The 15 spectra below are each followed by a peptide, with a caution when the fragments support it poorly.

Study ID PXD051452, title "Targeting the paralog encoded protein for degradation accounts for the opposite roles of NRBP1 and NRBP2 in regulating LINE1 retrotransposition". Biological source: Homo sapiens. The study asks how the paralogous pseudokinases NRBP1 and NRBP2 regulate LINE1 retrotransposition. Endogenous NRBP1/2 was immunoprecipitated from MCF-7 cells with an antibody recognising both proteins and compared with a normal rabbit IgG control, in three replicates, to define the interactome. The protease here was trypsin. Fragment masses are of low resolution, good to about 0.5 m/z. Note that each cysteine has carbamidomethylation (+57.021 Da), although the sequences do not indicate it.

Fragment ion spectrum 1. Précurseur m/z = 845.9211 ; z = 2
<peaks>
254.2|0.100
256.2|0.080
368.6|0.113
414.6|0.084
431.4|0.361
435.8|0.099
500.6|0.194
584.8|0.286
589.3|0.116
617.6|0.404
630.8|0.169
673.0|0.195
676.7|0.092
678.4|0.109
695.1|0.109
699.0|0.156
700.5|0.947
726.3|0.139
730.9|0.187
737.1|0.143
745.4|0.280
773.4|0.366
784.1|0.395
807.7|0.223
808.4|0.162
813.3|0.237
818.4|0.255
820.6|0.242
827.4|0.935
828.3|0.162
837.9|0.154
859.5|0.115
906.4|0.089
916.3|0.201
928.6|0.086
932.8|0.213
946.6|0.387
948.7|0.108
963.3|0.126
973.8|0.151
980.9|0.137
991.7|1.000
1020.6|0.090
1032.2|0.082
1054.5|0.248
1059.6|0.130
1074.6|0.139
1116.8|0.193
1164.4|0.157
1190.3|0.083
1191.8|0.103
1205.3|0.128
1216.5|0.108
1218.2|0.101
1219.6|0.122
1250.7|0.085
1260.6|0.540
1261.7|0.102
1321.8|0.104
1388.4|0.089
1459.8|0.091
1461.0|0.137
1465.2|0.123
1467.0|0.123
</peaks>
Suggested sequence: (+26.02)-GFSPADVFVQWQQR [fairly confident]
Assigned peaks:
y3	431.4
y4	617.6
b7	700.5
y12++	730.9
y5	745.4
b9-H2O	928.6
b9	946.6
y7	991.7
b10	1074.6
b11	1260.6
b11 13C	1261.7
y12	1461.0

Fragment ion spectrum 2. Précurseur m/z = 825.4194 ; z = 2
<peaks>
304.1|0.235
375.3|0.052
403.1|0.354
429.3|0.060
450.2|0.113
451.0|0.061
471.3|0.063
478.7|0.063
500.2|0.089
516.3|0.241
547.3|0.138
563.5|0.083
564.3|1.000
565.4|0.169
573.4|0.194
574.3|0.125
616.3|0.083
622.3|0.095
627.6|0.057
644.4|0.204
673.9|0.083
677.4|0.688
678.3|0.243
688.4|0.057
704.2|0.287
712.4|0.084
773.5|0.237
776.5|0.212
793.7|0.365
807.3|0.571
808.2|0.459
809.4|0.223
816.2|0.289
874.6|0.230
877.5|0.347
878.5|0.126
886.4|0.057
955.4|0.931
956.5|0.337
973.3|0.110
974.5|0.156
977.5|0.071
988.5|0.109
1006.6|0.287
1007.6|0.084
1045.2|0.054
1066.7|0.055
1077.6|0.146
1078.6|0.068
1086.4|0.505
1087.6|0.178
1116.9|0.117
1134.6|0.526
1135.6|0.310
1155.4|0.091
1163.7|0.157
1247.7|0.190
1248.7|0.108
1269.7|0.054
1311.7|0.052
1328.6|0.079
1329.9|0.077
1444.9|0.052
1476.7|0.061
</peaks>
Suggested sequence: (+26.02)-YNVLGAETVLNQM(+15.99)R [fairly confident]
Assigned peaks:
b2	304.1
a3	375.3
b3	403.1
y3	450.2
b4	516.3
y4-NH3	547.3
y4	564.3
y4 13C	565.4
b5	573.4
b6-NH3	627.6
b6	644.4
y12++	673.9
y5	677.4
y5 13C	678.3
b7	773.5
y6	776.5
b8	874.6
y7	877.5
y7 13C	878.5
y8-H2O	988.5
y8	1006.6
y8 13C	1007.6
y9	1077.6
y9 13C	1078.6
y10	1134.6
y10 13C	1135.6
y11	1247.7
y11 13C	1248.7
b12-NH3	1311.7

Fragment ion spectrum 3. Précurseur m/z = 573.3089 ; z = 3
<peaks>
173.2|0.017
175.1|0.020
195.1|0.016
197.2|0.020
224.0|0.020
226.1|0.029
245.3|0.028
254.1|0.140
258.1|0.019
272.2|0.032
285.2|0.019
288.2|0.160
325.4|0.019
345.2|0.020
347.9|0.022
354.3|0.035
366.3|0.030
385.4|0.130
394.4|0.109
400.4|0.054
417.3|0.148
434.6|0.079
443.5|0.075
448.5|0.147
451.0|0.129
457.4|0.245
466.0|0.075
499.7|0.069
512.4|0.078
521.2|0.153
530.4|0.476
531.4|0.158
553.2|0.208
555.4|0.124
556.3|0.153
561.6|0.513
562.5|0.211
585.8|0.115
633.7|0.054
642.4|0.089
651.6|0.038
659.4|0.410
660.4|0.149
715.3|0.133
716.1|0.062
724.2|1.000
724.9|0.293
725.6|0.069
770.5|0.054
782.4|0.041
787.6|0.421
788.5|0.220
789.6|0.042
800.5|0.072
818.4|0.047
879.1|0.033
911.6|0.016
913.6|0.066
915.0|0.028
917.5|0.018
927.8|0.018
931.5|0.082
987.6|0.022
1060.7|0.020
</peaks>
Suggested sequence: (+42.01)-TQSKPFSIQELELR [leaning]
Assigned peaks:
y1	175.1
b2-H2O	254.1
b2	272.2
y2	288.2
b6++	366.3
y6++	394.4
y3	417.3
y7++	451.0
b8-H2O++	457.4
y4-H2O	512.4
b9-H2O++	521.2
y4	530.4
y4 13C	531.4
a5	556.3
b10-H2O++	585.8
y5-NH3 or b11-H2O++	642.4
b11++	651.6
y5	659.4
y5 13C	660.4
y12++	724.2
y6-NH3	770.5
y6	787.6
y6 13C	788.5
b7-H2O	800.5
b7	818.4
b8-H2O	913.6
b8	931.5
y8	987.6

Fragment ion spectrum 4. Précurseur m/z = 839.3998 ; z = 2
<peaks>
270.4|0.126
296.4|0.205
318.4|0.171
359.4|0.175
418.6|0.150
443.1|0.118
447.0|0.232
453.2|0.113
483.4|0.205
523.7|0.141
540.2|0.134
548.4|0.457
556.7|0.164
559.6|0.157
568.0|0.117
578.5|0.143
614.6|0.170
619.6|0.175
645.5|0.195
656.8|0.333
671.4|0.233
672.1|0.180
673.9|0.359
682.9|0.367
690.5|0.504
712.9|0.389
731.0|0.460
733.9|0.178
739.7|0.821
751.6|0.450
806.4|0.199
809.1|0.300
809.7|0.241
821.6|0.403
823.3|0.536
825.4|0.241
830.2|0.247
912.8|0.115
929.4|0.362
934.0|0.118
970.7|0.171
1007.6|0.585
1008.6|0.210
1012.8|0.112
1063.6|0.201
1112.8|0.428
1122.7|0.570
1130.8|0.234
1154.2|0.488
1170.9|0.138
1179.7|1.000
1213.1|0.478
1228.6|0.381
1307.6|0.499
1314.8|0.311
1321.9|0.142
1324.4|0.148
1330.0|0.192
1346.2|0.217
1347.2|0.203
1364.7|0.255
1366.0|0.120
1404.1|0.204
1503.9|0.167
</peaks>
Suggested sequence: LSLGQGDSTEAATEE(+14.02)R [tentative]; or LSLGQGDSTEAATE(+14.02)ER [doubtful]
The peaks do not settle the modification site.
Assigned peaks, taking the likeliest candidate:
b3-H2O	296.4
y2	318.4
y4	548.4
y5	619.6
b7	671.4
y13++	682.9
y6	690.5
y14++	739.7
b10-H2O	970.7
y9	1007.6
y9 13C	1008.6
y10	1122.7
b12	1130.8
y11	1179.7
y12	1307.6
y13	1364.7
b15	1503.9

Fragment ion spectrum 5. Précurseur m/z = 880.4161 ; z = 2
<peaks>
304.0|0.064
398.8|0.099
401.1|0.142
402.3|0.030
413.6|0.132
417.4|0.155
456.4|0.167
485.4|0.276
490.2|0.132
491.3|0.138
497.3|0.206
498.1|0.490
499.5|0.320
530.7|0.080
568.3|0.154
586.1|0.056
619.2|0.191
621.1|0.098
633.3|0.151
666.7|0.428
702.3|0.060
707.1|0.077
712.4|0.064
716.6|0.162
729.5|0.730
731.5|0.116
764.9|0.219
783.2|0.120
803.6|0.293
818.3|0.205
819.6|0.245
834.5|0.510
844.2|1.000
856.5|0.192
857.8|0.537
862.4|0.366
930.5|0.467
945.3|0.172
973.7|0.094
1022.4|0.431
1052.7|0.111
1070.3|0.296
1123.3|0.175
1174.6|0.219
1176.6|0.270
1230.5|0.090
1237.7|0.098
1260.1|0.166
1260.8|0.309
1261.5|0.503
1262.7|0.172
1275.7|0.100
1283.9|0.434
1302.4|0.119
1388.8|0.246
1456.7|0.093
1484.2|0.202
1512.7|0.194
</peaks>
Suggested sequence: (+26.02)-ESEITDEDIDGILER [doubtful]
Assigned peaks:
y2	304.0
y3	417.4
b4	485.4
b5-H2O	568.3
b5	586.1
y6	702.3
y8	930.5
b8	945.3
y10	1174.6
b11	1230.5
y11	1275.7
y12	1388.8
b13	1456.7

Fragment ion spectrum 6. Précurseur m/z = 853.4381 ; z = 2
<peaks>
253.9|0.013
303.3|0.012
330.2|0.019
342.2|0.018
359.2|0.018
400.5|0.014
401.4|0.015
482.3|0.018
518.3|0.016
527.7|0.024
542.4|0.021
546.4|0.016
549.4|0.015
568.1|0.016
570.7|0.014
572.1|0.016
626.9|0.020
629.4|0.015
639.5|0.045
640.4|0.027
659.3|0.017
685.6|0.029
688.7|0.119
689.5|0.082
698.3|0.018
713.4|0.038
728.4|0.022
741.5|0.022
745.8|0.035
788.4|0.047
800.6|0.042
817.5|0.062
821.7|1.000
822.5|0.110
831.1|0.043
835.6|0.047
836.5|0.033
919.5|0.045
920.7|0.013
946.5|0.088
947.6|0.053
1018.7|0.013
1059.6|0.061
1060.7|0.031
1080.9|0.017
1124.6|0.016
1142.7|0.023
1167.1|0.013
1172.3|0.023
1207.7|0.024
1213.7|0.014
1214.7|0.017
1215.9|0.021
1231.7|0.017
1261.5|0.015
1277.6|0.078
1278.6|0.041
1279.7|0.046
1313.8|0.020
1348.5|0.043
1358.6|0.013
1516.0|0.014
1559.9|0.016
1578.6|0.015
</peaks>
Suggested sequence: SELVAM(+15.99)LEEEE(+14.02)LRK [tentative]; or SELVAM(+15.99)LEEE(+14.02)ELRK [doubtful]; or SELVAM(+15.99)LEE(+14.02)EELRK [doubtful]
The peaks do not settle the modification site.
Assigned peaks, taking the likeliest candidate:
y4-NH3	542.4
y10++	639.5
y11++	688.7
y6-NH3	800.6
y6	817.5
y7	946.5
y7 13C	947.6
y8	1059.6
y8 13C	1060.7
y10	1277.6
y10 13C	1278.6

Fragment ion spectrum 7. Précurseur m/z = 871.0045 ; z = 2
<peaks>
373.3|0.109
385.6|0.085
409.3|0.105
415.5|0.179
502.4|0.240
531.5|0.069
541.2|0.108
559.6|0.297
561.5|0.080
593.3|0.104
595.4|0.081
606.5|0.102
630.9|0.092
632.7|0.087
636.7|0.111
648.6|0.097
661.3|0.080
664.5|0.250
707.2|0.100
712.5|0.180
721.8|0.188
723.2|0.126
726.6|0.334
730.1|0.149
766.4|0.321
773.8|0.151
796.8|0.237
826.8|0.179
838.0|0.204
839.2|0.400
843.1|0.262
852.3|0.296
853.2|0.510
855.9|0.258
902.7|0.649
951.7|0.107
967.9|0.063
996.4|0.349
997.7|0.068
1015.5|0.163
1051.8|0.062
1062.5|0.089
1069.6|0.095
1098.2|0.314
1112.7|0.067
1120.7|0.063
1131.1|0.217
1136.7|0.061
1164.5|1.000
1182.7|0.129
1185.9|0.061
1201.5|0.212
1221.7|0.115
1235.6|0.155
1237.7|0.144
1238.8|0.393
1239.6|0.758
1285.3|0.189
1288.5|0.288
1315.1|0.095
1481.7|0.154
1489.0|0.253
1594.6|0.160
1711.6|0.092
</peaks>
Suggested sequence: (+26.02)-ILSISADIETIGEILK [fairly confident]
Assigned peaks:
y3	373.3
y4	502.4
y5	559.6
b6-H2O	593.3
b7	726.6
y7	773.8
y8	902.7
y9-H2O	997.7
y9	1015.5
b10-H2O	1051.8
b10	1069.6
y10-H2O	1112.7
b11	1182.7
b12-H2O	1221.7
b12	1239.6
b14	1481.7
y14	1489.0

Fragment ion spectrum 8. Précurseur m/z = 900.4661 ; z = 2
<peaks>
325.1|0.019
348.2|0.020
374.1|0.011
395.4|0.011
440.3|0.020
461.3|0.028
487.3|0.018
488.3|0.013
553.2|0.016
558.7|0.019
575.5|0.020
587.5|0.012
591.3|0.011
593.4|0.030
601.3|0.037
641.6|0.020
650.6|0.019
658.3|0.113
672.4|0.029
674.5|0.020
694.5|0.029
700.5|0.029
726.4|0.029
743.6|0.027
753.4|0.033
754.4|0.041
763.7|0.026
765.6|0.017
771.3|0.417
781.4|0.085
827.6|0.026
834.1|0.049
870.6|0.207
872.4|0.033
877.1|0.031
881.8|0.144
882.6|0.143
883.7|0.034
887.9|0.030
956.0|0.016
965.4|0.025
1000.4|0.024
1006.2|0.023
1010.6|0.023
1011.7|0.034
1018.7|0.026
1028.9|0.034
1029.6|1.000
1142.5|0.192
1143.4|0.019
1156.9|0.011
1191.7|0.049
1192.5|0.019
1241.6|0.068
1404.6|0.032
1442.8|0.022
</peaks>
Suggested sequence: APQVYVLPPPAEE(+14.02)M(+15.99)TK [doubtful]; or APQVYVLPPPAE(+14.02)EM(+15.99)TK [doubtful]
The peaks do not settle the modification site.
Assigned peaks, taking the likeliest candidate:
b6	658.3
b7-H2O	753.4
b7-NH3	754.4
b7	771.3
b9	965.4
y9	1029.6
y10	1142.5
y10 13C	1143.4
y11	1241.6
y12	1404.6

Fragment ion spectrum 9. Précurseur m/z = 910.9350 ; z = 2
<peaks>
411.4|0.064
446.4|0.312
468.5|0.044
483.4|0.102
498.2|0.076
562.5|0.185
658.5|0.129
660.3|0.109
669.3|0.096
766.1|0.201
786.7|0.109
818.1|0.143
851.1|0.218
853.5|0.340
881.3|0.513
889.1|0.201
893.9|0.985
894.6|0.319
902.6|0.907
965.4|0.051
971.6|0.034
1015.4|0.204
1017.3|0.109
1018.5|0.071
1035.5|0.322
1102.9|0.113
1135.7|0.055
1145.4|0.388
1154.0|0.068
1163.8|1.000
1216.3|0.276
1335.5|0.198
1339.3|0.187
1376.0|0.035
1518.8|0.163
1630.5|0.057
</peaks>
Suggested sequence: SVSHGSNHTQKPDE(+14.02)QR [fairly confident]
Assigned peaks:
b4	411.4
y3	446.4
b5	468.5
y5	658.5
b7	669.3
y6	786.7
y14++	818.1
y8	1015.4
b10	1035.5
b11	1163.8
b13	1376.0
b14	1518.8

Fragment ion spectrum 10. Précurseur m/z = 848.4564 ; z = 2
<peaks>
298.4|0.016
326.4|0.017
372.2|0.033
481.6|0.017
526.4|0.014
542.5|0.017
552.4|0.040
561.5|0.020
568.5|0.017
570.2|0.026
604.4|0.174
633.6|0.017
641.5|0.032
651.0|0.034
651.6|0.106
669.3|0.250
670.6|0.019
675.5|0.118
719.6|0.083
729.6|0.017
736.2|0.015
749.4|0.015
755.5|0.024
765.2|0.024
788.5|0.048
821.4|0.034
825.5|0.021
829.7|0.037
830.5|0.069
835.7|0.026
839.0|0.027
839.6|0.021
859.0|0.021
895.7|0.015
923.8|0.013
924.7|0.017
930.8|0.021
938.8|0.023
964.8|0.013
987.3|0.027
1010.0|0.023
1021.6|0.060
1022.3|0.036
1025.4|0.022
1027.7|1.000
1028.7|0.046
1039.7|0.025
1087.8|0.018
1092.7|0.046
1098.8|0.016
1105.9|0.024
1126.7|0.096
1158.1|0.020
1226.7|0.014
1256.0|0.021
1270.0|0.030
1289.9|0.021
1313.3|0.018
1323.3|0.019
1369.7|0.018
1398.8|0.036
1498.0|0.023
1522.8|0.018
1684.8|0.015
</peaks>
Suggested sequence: TPVEE(+14.02)VPAAIAPFQGR [tentative]; or TPVE(+14.02)EVPAAIAPFQGR [tentative]
The peaks do not settle the modification site.
Assigned peaks, taking the likeliest candidate:
b5-H2O	552.4
b5	570.2
y5	604.4
a6	641.5
b6-H2O	651.6
b6	669.3
y6	675.5
y7	788.5
parent-H2O++	839.6
b10	1021.6
y10	1027.7
y10 13C	1028.7
b11	1092.7
y11	1126.7
y12	1270.0
y13	1398.8
y14	1498.0

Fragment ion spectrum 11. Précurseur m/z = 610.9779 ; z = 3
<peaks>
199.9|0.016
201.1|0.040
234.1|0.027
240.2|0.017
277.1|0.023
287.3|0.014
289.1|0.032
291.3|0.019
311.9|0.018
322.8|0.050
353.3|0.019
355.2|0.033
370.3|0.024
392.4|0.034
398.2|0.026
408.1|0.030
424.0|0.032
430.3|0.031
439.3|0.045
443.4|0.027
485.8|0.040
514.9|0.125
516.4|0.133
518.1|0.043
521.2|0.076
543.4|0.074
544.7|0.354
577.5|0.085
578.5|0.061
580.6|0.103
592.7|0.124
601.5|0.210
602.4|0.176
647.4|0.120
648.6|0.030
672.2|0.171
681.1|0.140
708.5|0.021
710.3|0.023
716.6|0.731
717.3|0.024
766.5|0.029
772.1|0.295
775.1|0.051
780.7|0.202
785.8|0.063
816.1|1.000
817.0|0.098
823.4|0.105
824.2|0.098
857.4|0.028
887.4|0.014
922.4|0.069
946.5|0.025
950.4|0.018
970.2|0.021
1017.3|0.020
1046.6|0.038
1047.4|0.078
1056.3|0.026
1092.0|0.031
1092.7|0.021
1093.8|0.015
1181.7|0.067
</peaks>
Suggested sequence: SLAQAEAEKQKEE(+14.02)AER [tentative]; or SLAQAEAEKQKEEAE(+14.02)R [doubtful]; or SLAQAEAEKQKE(+14.02)EAER [doubtful]
The peaks do not settle the modification site.
Assigned peaks, taking the likeliest candidate:
b2	201.1
y8++	516.4
y4	518.1
y14+++	544.7
y9++	580.6
b11++	592.7
y5	647.4
y5 13C	648.6
y11-H2O++ or y11-NH3++	672.2
y11++	681.1
y12++	716.6
y13++	780.7
y14++	816.1

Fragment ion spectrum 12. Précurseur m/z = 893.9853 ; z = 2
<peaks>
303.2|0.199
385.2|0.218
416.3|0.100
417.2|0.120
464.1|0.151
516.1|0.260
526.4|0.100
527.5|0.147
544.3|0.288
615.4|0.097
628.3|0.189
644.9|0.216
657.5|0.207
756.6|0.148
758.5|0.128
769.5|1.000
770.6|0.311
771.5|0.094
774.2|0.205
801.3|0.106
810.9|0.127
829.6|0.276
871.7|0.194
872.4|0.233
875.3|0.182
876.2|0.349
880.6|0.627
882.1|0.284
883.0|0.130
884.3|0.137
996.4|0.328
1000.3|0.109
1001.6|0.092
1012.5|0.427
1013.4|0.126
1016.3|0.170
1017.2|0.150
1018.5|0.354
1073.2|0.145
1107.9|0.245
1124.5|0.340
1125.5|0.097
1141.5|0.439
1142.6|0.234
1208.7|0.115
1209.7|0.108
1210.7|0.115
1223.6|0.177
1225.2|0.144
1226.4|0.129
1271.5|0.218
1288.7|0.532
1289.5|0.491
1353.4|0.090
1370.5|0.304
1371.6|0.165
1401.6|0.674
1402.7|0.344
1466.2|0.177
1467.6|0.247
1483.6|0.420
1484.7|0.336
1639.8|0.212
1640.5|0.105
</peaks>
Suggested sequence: NNGVLFEN(+0.98)QLLQIGVK [tentative]; or NN(+0.98)GVLFENQLLQIGVK [doubtful]; or NNGVLFENQ(+0.98)LLQIGVK [doubtful]; or N(+0.98)NGVLFENQLLQIGVK [doubtful]
The peaks do not settle the modification site.
Assigned peaks, taking the likeliest candidate:
y3	303.2
b4	385.2
y4	416.3
y5	544.3
b6-NH3	628.3
b7	774.2
b8-NH3	872.4
b9-NH3	1000.3
y10	1142.6
y12	1402.7
b13-NH3	1467.6

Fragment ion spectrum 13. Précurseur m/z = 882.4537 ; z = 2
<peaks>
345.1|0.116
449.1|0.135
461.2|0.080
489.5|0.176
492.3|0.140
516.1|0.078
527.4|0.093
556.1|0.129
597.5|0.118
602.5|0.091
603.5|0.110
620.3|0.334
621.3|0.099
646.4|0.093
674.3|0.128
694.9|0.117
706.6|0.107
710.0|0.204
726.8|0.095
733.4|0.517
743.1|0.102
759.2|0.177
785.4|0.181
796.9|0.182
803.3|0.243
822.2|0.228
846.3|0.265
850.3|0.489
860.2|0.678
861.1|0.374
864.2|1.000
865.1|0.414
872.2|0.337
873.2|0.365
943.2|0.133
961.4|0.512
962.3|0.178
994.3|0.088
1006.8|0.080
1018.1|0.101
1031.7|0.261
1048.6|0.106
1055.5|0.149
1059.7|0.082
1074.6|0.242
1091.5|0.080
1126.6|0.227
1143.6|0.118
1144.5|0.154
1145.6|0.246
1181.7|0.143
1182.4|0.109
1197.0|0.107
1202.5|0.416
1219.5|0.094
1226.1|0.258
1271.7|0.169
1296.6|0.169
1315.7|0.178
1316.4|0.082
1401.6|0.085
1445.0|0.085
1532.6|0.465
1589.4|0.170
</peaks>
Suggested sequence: W(+31.99)TELGALDILQM(+15.99)LGR [fairly confident]
Assigned peaks:
y3	345.1
b3	449.1
y4	492.3
b9++	516.1
y5	620.3
y5 13C	621.3
y6	733.4
b7-H2O	785.4
b7	803.3
y7	846.3
parent-H2O++	873.2
y8	961.4
y8 13C	962.3
y9	1074.6
b10	1144.5
y10	1145.6
y11	1202.5
y12	1315.7
b12-H2O	1401.6

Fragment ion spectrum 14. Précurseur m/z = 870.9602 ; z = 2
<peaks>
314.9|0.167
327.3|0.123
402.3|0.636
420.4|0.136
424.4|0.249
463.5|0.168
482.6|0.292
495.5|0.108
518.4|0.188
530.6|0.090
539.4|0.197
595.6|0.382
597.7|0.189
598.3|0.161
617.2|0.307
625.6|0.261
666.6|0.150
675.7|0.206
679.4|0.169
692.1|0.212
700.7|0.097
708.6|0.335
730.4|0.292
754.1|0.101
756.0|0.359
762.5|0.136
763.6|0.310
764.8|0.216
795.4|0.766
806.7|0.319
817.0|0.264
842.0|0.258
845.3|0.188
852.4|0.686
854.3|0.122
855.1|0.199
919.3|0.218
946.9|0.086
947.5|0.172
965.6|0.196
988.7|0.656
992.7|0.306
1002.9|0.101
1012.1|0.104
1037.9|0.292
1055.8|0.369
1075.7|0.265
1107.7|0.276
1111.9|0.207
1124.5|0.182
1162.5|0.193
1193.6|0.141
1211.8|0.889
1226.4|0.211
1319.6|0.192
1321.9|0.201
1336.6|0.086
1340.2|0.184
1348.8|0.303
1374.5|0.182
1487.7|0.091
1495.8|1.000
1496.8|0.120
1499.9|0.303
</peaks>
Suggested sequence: (+26.02)-VQLDLAETDLSQGVAR [fairly confident]
Assigned peaks:
y3-H2O	327.3
y4	402.3
b4	482.6
b5	595.6
y6	617.2
b6	666.6
y7	730.4
b7	795.4
y8	845.3
y10	1075.7
b10-NH3	1107.7
b10	1124.5
b11-H2O	1193.6
b11	1211.8
y14	1487.7
b14	1495.8
b14 13C	1496.8

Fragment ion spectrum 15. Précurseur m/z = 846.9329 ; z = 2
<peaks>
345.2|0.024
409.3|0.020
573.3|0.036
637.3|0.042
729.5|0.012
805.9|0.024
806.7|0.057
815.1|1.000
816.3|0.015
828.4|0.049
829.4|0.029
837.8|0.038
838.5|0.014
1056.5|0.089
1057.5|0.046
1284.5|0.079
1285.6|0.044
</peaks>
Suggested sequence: RTVQSLE(+14.02)IDLDSM(+15.99)R [doubtful]; or R(+14.02)TVQSLEIDLDSM(+15.99)R [doubtful]
The peaks do not settle the modification site.
Assigned peaks, taking the likeliest candidate:
y3	409.3
y5	637.3
b7	828.4
b7 13C	829.4
parent-H2O++	837.8
b9	1056.5
b9 13C	1057.5
b11	1284.5
b11 13C	1285.6